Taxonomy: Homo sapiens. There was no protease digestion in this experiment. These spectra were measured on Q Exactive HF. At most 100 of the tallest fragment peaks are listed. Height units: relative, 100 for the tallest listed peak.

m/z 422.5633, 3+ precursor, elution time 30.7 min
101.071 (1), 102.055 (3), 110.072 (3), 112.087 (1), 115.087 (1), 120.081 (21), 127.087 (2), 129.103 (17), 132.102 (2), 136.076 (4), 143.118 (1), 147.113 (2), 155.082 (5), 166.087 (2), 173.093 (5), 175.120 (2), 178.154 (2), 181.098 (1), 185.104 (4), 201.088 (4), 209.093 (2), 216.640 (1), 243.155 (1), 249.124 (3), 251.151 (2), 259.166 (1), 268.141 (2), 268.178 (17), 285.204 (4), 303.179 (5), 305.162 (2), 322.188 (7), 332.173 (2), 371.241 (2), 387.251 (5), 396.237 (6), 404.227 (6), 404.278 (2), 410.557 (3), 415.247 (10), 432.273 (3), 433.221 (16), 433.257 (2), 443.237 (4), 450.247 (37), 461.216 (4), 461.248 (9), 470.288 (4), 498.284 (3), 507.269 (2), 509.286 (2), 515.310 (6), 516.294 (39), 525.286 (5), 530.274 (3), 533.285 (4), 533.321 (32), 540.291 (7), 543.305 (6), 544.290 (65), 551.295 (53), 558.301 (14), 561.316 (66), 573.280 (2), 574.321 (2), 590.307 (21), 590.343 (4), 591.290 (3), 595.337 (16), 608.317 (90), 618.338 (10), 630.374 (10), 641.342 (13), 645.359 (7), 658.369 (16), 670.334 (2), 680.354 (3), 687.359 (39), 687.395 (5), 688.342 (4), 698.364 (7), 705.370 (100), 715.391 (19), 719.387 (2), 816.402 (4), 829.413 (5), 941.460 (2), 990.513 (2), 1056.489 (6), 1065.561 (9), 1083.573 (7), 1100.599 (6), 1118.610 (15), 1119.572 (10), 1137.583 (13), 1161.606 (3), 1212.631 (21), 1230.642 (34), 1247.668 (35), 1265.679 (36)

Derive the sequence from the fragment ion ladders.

The precursor at m/z 422.5633, charge 3+, has a neutral mass of 1264.668 Da.

The y ions, taken from the C-terminus, build up from water plus a proton (19.018):
y1 166.087: +147.069 = F
y2 322.188: +156.101 = R
y3 450.247: +128.059 = Q
y4 551.295: +101.048 = T
y5 608.317: +57.022 = G
y6 705.370: +97.053 = P
y ion 1137.583: +432.213 = a gap, left open
Gap between the last y ion and the whole peptide (MH+): 128.09 = K

b ions read from the N-terminal end; the starting point is a proton (1.007):
b2 285.204: +284.197 = a gap that may be K + R (this step gives no order)
b3 432.273: +147.069 = F
b4 561.316: +129.043 = E
b5 658.369: +97.053 = P
b6 715.391: +57.022 = G
b ion 1100.599: +385.208 = a gap, left open
Taking water and the last b ion from MH+ leaves 147.07 = F

The complement of y 1137.583 lies 156.10 from b 285.204: R

The peptide comes out as KRFEPGTQRF, calculated mass 1264.668 Da.

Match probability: 95%
Peak labels:
* 166.087 = y1
* 322.188 = y2
* 450.247 = y3
* 551.295 = y4
* 608.317 = y5
* 705.370 = y6
* 1137.583 = y9
* 285.204 = b2
* 432.273 = b3
* 216.640 = b3++
* 561.316 = b4
* 658.369 = b5
* 715.391 = b6
* 1100.599 = b9
* 305.162 = y2-NH3
* 433.221 = y3-NH3
* 533.285 = y4-H2O
* 590.307 = y5-H2O
* 591.290 = y5-NH3
* 687.359 = y6-H2O
* 688.342 = y6-NH3
* 816.402 = y7-H2O
* 1119.572 = y9-H2O
* 268.178 = b2-NH3
* 415.247 = b3-NH3
* 543.305 = b4-H2O
* 544.290 = b4-NH3
* 641.342 = b5-NH3
* 698.364 = b6-NH3
* 1083.573 = b9-NH3
* 404.278 = a3
* 533.321 = a4
* 630.374 = a5
* 687.395 = a6
* 1265.679 = p
* 127.087 = internal-PG-CO
* 155.082 = internal-PG
* 443.237 = internal-GTQR
* 530.274 = internal-RFEP
* 540.291 = internal-PGTQR
* 101.071 = Q immonium
* 102.055 = E immonium
* 112.087 = R-NH3 immonium
* 120.081 = F immonium